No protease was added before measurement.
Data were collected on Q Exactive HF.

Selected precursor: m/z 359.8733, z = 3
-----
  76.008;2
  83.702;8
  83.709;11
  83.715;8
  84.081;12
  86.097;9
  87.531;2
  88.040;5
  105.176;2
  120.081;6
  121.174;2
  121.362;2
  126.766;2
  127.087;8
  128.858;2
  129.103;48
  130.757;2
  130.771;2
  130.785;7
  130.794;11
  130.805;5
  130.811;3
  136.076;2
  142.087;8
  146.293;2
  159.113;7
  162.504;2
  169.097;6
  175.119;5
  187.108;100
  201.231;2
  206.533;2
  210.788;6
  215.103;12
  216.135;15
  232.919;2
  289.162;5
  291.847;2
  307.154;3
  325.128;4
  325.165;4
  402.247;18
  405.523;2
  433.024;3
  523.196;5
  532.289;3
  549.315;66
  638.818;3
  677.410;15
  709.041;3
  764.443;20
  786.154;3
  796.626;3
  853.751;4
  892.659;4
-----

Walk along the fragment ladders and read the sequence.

Charge 3+ and m/z 359.8733 put the neutral mass of the precursor at 1076.598 Da.

Reading from the C-terminal end, the y series starts at water plus a proton (19.018):
y1 175.119: +156.101 = R
y2 289.162: +114.043 = N
y3 402.247: +113.085 = L/I
y4 549.315: +147.068 = F
y5 677.410: +128.095 = K
y6 764.443: +87.033 = S
Difference between MH+ and the last y ion: 313.16 = a stretch of undetermined residues

Partial sequence: [gap 313.16]SKFLNR. L = Leu or Ile.

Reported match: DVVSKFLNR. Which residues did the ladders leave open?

DVV weighs 313.164, for the gap of 313.16.
Whole peptide: calculated 1076.598 Da, measured 1076.598.

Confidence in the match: 99%
Ions assigned:
175.12  y1
289.16  y2
402.25  y3
549.32  y4
677.41  y5
764.44  y6
215.10  b2
532.29  y4-NH3
88.04  a1
187.11  a2
216.14  int SK
84.08  immonium K-NH3
86.10  immonium L/I
120.08  immonium F